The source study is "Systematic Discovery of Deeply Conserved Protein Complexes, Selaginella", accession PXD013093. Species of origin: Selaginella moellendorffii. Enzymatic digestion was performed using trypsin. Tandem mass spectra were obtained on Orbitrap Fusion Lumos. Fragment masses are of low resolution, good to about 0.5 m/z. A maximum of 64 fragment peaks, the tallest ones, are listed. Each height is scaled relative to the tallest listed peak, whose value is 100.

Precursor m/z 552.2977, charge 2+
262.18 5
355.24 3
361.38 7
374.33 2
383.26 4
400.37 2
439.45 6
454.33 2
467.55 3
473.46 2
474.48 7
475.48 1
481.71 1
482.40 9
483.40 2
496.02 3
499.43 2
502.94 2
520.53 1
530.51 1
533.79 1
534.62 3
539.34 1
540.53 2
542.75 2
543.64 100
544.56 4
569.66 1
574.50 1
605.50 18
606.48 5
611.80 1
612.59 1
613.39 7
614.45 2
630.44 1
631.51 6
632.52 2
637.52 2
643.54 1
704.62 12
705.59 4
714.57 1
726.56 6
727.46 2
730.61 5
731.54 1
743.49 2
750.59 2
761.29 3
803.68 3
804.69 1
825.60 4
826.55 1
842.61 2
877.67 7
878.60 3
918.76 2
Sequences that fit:
* QGDVVMLVSR	almost certain
Modifications: none
Calculated monoisotopic mass: 1102.5805 Da
Mass error: +0.3 ppm
Share of listed intensity explained: 70%
Precursor neutral mass: 1102.581 Da
What each peak is:
  262.18 y2
  361.38 y3
  383.26 b4-NH3
  474.48 y4
  475.48 y4 13C
  482.40 b5-NH3
  483.40 b5-NH3 13C
  499.43 b5
  543.64 p-H2O²⁺
  605.50 y5
  606.48 y5 13C
  613.39 b6-NH3
  614.45 b6-NH3 13C
  704.62 y6
  705.59 y6 13C
  726.56 b7-NH3
  727.46 b7-NH3 13C
  803.68 y7
  804.69 y7 13C
  825.60 b8-NH3
  826.55 b8-NH3 13C